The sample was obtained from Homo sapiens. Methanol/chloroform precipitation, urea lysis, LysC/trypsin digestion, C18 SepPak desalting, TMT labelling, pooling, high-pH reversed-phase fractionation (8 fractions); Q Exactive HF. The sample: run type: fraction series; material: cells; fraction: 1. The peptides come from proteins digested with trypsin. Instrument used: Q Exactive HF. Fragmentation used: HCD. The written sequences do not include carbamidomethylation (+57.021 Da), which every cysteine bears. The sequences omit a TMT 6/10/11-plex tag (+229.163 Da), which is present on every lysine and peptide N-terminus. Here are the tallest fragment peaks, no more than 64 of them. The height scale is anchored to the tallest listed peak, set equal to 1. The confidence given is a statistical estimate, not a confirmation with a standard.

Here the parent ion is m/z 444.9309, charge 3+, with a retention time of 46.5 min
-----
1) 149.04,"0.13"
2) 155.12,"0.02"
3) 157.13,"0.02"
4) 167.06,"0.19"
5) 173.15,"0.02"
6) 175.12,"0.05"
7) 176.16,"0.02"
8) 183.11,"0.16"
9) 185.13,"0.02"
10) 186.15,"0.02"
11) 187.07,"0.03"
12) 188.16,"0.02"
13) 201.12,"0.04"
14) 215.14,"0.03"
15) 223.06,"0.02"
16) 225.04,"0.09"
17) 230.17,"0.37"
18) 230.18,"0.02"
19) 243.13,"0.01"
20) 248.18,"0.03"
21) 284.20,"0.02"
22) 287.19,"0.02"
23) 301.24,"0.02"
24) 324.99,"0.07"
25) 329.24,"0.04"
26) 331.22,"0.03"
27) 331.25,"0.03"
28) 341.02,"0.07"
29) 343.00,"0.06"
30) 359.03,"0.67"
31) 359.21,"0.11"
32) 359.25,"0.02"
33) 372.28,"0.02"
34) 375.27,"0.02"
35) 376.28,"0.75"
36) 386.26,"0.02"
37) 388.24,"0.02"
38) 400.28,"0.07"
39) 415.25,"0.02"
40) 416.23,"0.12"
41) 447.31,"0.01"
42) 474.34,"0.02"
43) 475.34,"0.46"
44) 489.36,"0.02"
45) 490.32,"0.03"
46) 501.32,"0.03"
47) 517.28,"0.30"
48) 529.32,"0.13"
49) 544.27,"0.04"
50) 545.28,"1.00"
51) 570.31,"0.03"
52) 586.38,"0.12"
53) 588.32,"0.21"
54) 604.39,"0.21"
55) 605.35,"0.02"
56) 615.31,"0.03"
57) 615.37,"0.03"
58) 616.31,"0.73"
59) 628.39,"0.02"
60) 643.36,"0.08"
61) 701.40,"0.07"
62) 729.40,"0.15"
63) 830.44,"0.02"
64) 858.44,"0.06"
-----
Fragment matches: y(1) +K at 376.28, y(2) +V at 475.34, y(3) +E at 604.39, b(1) +E at 359.21, b(2) +G at 416.23, b(3) +E at 545.28, b(4) +A at 616.31, b(5) +L at 729.40, b(6) +E at 858.44, y(1)-NH3 at 359.25, y(3)-H2O at 586.38, a(1) at 331.22, a(2) at 388.24, a(3) at 517.28, a(4) at 588.32, a(5) at 701.40, a(6) at 830.44, internal AL-CO at 157.13, internal AL at 185.13, internal GE at 187.07, internal LE-CO at 215.14, internal LE at 243.13, tag ion at 230.17
Interpretation: EGEALEVK, probability 99%
Chemical formula: C53[13C]8H103N11[15N]2O19
Monoisotopic mass: 1331.7702 Da
Mass error: +0.5 ppm
Bond coverage: 7 of 7
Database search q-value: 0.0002
Source protein: Mitochondrial import receptor subunit TOM70 (TOMM70, O94826)
Position in protein: 286-293
Neutral mass: 1331.771 Da